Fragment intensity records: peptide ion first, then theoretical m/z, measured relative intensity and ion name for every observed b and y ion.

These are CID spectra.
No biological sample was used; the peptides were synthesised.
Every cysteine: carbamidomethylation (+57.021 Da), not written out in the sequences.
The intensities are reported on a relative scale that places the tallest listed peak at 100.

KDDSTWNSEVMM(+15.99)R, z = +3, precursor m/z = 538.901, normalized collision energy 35
<pre>
  175.119 / 4 "y1"
  227.101 / 5 "y3++"
  244.129 / 2 "b2"
  276.635 / 17 "y4++"
  322.154 / 13 "y2"
  341.157 / 3 "y5++"
  359.156 / 4 "b3"
  367.161 / 16 "b6++"
  384.673 / 20 "y6++"
  424.183 / 19 "b7++"
  441.694 / 27 "y7++"
  446.188 / 5 "b4"
  453.195 / 97 "y3"
  467.699 / 36 "b8++"
  532.220 / 8 "b9++"
  547.236 / 13 "b5"
  552.263 / 100 "y4"
  581.754 / 29 "b10++"
  585.258 / 3 "y9++"
  628.774 / 4 "y10++"
  647.274 / 8 "b11++"
  681.306 / 31 "y5"
  686.287 / 15 "y11++"
  720.792 / 6 "b12++"
  733.315 / 28 "b6"
  743.800 / 3 "y12++"
  768.338 / 24 "y6"
  847.358 / 22 "b7"
  882.381 / 7 "y7"
  934.390 / 5 "b8"
  1063.433 / 9 "b9"
  1162.501 / 2 "b10"
</pre>

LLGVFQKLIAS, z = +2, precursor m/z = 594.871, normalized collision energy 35
<pre>
  177.087 / 8 "y2"
  227.175 / 15 "b2"
  284.197 / 10 "b3"
  290.171 / 4 "y3"
  383.265 / 27 "b4"
  403.255 / 4 "y4"
  403.742 / 10 "y7++"
  450.289 / 29 "b8++"
  453.276 / 4 "y8++"
  481.787 / 4 "y9++"
  506.831 / 54 "b9++"
  530.334 / 15 "b5"
  531.350 / 19 "y5"
  538.329 / 10 "y10++"
  542.350 / 92 "b10++"
  658.392 / 23 "b6"
  659.409 / 19 "y6"
  786.487 / 10 "b7"
  806.477 / 67 "y7"
  899.571 / 48 "b8"
  905.545 / 4 "y8"
  962.567 / 33 "y9"
  1012.655 / 100 "b9"
  1083.693 / 6 "b10"
</pre>

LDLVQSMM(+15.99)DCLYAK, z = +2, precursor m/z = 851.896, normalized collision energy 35
<pre>
  342.202 / 4 "b3"
  381.213 / 3 "y3"
  441.271 / 3 "b4"
  494.297 / 1 "y4"
  569.329 / 3 "b5"
  631.764 / 3 "y10++"
  654.328 / 3 "y5"
  656.361 / 1 "b6"
  681.299 / 4 "y11++"
  737.841 / 5 "y12++"
  769.355 / 5 "y6"
  787.402 / 100 "b7"
  795.354 / 1 "y13++"
  916.390 / 6 "y7"
  934.437 / 1 "b8"
  1047.431 / 7 "y8"
  1049.464 / 2 "b9"
  1134.463 / 22 "y9"
  1262.521 / 16 "y10"
  1322.579 / 3 "b11"
  1361.590 / 2 "y11"
  1485.642 / 4 "b12"
  1556.679 / 2 "b13"
</pre>

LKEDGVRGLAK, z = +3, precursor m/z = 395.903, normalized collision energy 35
<pre>
  147.113 / 4 "y1"
  166.121 / 20 "y3++"
  242.186 / 9 "b2"
  322.216 / 37 "y6++"
  350.727 / 50 "y7++"
  371.229 / 9 "b3"
  388.255 / 76 "y4"
  408.240 / 11 "y8++"
  428.238 / 4 "b8++"
  472.762 / 100 "y9++"
  484.780 / 9 "b9++"
  486.256 / 11 "b4"
  520.298 / 26 "b10++"
  536.809 / 37 "y10++"
  543.277 / 7 "b5"
  544.357 / 13 "y5"
  643.425 / 9 "y6"
  798.447 / 4 "b7"
</pre>

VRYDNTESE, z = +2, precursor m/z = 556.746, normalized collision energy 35
<pre>
  235.092 / 62 "y2"
  256.177 / 6 "b2"
  364.135 / 2 "y3"
  419.240 / 2 "b3"
  439.704 / 6 "b7++"
  465.183 / 13 "y4"
  483.220 / 16 "b8++"
  534.267 / 13 "b4"
  579.226 / 1 "y5"
  648.310 / 12 "b5"
  694.253 / 2 "y6"
  749.358 / 14 "b6"
  857.316 / 12 "y7"
  878.400 / 100 "b7"
  965.432 / 36 "b8"
</pre>

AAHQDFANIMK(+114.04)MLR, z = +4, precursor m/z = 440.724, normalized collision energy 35
<pre>
  143.081 / 2 "b2"
  175.119 / 14 "y1"
  204.603 / 1 "b4++"
  210.125 / 1 "y3++"
  262.117 / 14 "b5++"
  280.140 / 7 "b3"
  288.203 / 28 "y2"
  302.507 / 12 "y6+++"
  331.194 / 49 "y4++"
  335.651 / 41 "b6++"
  340.521 / 12 "y7+++"
  364.200 / 6 "y8+++"
  371.169 / 28 "b7++"
  396.715 / 98 "y5++"
  408.199 / 18 "b4"
  413.223 / 24 "y9+++"
  419.243 / 81 "y3"
  428.191 / 21 "b8++"
  447.884 / 1 "b11+++"
  453.257 / 42 "y6++"
  484.733 / 41 "b9++"
  491.564 / 2 "b12+++"
  494.251 / 11 "y11+++"
  510.278 / 97 "y7++"
  523.226 / 19 "b5"
  529.259 / 4 "b13+++"
  539.938 / 39 "y12+++"
  545.797 / 100 "y8++"
  550.253 / 12 "b10++"
  563.617 / 82 "y13+++"
  619.331 / 23 "y9++"
  661.381 / 35 "y4"
  670.294 / 23 "b6"
  671.322 / 17 "b11++"
  676.844 / 2 "y10++"
  736.842 / 3 "b12++"
  741.331 / 14 "b7"
  792.422 / 25 "y5"
  793.384 / 11 "b13++"
  855.374 / 19 "b8"
  905.506 / 2 "y6"
  968.458 / 3 "b9"
</pre>

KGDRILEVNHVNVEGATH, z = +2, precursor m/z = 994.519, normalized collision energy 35
<pre>
  328.162 / 2 "y3"
  385.183 / 13 "y4"
  457.252 / 3 "b4"
  514.226 / 11 "y5"
  570.336 / 3 "b5"
  613.294 / 8 "y6"
  631.354 / 5 "b11++"
  653.313 / 2 "y12++"
  683.420 / 11 "b6"
  688.376 / 6 "b12++"
  709.855 / 5 "y13++"
  727.337 / 33 "y7"
  737.910 / 12 "b13++"
  766.397 / 2 "y14++"
  802.431 / 15 "b14++"
  812.462 / 31 "b7"
  826.405 / 20 "y8"
  830.942 / 14 "b15++"
  844.447 / 33 "y15++"
  866.460 / 49 "b16++"
  901.961 / 10 "y16++"
  911.531 / 31 "b8"
  916.984 / 100 "b17++"
  930.472 / 43 "y17++"
  963.464 / 32 "y9"
  1025.574 / 21 "b9"
  1077.507 / 23 "y10"
  1162.633 / 21 "b10"
  1176.576 / 19 "y11"
  1261.701 / 51 "b11"
  1305.618 / 9 "y12"
  1375.744 / 13 "b12"
  1418.702 / 4 "y13"
  1474.812 / 25 "b13"
  1531.786 / 4 "y14"
  1603.855 / 30 "b14"
  1660.877 / 6 "b15"
  1687.887 / 2 "y15"
  1731.914 / 11 "b16"
  1832.961 / 4 "b17"
</pre>

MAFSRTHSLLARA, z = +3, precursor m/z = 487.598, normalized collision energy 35
<pre>
  203.085 / 11 "b2"
  315.700 / 1 "y6++"
  317.193 / 4 "y3"
  347.671 / 1 "b6++"
  350.153 / 4 "b3"
  384.230 / 3 "y7++"
  416.200 / 11 "b7++"
  430.277 / 14 "y4"
  434.754 / 5 "y8++"
  437.185 / 5 "b4"
  459.716 / 36 "b8++"
  512.804 / 4 "y9++"
  516.258 / 3 "b9++"
  543.361 / 11 "y5"
  556.320 / 25 "y10++"
  572.800 / 7 "b10++"
  593.286 / 2 "b5"
  608.319 / 2 "b11++"
  629.854 / 87 "y11++"
  630.393 / 100 "y6"
  665.373 / 48 "y12++"
  694.334 / 5 "b6"
  831.393 / 2 "b7"
</pre>

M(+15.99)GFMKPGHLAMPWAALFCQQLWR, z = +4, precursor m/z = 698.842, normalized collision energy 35
<pre>
  301.674 / 1 "y4++"
  361.198 / 30 "y2"
  362.846 / 2 "b10+++"
  365.703 / 1 "y5++"
  383.175 / 2 "b7++"
  445.719 / 11 "y6++"
  474.282 / 19 "y3"
  500.903 / 4 "b13+++"
  519.253 / 20 "y7++"
  524.582 / 8 "b14+++"
  543.765 / 1 "b10++"
  548.261 / 15 "b15+++"
  575.795 / 7 "y8++"
  585.956 / 8 "b16+++"
  602.341 / 19 "y4"
  609.285 / 14 "b11++"
  611.268 / 3 "b5"
  634.979 / 7 "b17+++"
  646.832 / 3 "y10++"
  657.811 / 7 "b12++"
  676.675 / 9 "y16+++"
  688.322 / 10 "b18+++"
  730.399 / 24 "y5"
  731.008 / 17 "b19+++"
  750.851 / 3 "b13++"
  765.342 / 1 "b7"
  770.731 / 1 "y19+++"
  773.695 / 31 "b20+++"
  786.370 / 10 "b14++"
  811.389 / 63 "b21+++"
  814.411 / 2 "y20+++"
  821.888 / 70 "b15++"
  853.918 / 2 "y13++"
  863.434 / 3 "y21+++"
  873.416 / 40 "b22+++"
  878.430 / 100 "b16++"
  882.441 / 2 "y22+++"
  889.437 / 1 "y14++"
  890.430 / 27 "y6"
  951.964 / 42 "b17++"
  1031.980 / 9 "b18++"
  1037.499 / 16 "y7"
  1096.009 / 2 "b19++"
  1150.583 / 2 "y8"
  1160.038 / 5 "b20++"
  1216.580 / 7 "b21++"
  1217.563 / 8 "b11"
  1221.620 / 1 "y9"
</pre>

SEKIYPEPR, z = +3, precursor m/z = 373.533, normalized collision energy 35
<pre>
  136.589 / 8 "y2++"
  173.092 / 2 "b3++"
  175.119 / 11 "y1"
  201.111 / 3 "y3++"
  217.082 / 9 "b2"
  229.634 / 2 "b4++"
  249.637 / 100 "y4++"
  272.172 / 42 "y2"
  311.166 / 24 "b5++"
  331.169 / 13 "y5++"
  345.177 / 17 "b3"
  359.692 / 28 "b6++"
  387.711 / 2 "y6++"
  401.214 / 14 "y3"
  424.213 / 23 "b7++"
  451.758 / 28 "y7++"
  458.261 / 14 "b4"
  472.740 / 4 "b8++"
  498.267 / 68 "y4"
  516.280 / 10 "y8++"
  621.324 / 37 "b5"
  661.330 / 1 "y5"
</pre>

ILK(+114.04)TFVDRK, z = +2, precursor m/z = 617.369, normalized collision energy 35
<pre>
  227.175 / 4 "b2"
  285.684 / 2 "b4++"
  303.214 / 50 "y2"
  408.753 / 2 "b6++"
  418.241 / 14 "y3"
  469.313 / 49 "b3"
  504.285 / 100 "y7++"
  517.309 / 15 "y4"
  544.317 / 7 "b8++"
  560.827 / 49 "y8++"
  570.361 / 9 "b4"
  664.378 / 26 "y5"
  717.429 / 5 "b5"
  765.425 / 72 "y6"
  816.498 / 10 "b6"
  931.525 / 38 "b7"
  1007.563 / 26 "y7"
  1087.626 / 10 "b8"
  1120.647 / 2 "y8"
</pre>

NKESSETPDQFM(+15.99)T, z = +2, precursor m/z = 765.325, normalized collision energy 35
<pre>
  243.145 / 2 "b2"
  267.101 / 5 "y2"
  372.188 / 4 "b3"
  414.169 / 12 "y3"
  459.220 / 10 "b4"
  542.228 / 8 "y4"
  546.252 / 8 "b5"
  558.744 / 1 "b10++"
  632.278 / 8 "b11++"
  657.255 / 17 "y5"
  675.294 / 67 "b6"
  705.796 / 100 "b12++"
  708.303 / 6 "y12++"
  754.308 / 81 "y6"
  776.342 / 80 "b7"
  855.355 / 84 "y7"
  873.395 / 3 "b8"
  984.398 / 8 "y8"
  988.422 / 21 "b9"
  1071.430 / 14 "y9"
  1116.480 / 24 "b10"
  1158.462 / 9 "y10"
  1263.549 / 23 "b11"
  1287.505 / 12 "y11"
</pre>

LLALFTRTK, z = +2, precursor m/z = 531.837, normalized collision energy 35
<pre>
  227.175 / 38 "b2"
  248.160 / 3 "y2"
  253.158 / 4 "y4++"
  298.213 / 47 "b3"
  326.692 / 5 "y5++"
  383.235 / 23 "y6++"
  404.262 / 9 "y3"
  411.297 / 7 "b4"
  418.753 / 78 "y7++"
  458.784 / 3 "b8++"
  475.295 / 33 "y8++"
  505.309 / 37 "y4"
  558.365 / 4 "b5"
  652.378 / 100 "y5"
  765.462 / 48 "y6"
  815.514 / 11 "b7"
  836.499 / 89 "y7"
  916.561 / 7 "b8"
  949.583 / 2 "y8"
</pre>

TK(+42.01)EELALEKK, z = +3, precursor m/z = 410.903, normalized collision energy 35
<pre>
  138.108 / 1 "y2++"
  147.113 / 6 "y1"
  201.105 / 2 "b3++"
  259.171 / 26 "y4++"
  272.160 / 22 "b2"
  275.208 / 34 "y2"
  294.689 / 31 "y5++"
  322.169 / 4 "b5++"
  351.231 / 25 "y6++"
  357.687 / 6 "b6++"
  401.203 / 14 "b3"
  404.250 / 30 "y3"
  478.750 / 3 "b8++"
  480.274 / 100 "y8++"
  517.334 / 76 "y4"
  530.246 / 48 "b4"
  542.798 / 1 "b9++"
  565.327 / 41 "y9++"
  588.372 / 39 "y5"
  643.330 / 42 "b5"
  701.456 / 3 "y6"
  714.367 / 28 "b6"
  827.451 / 7 "b7"
  956.494 / 2 "b8"
</pre>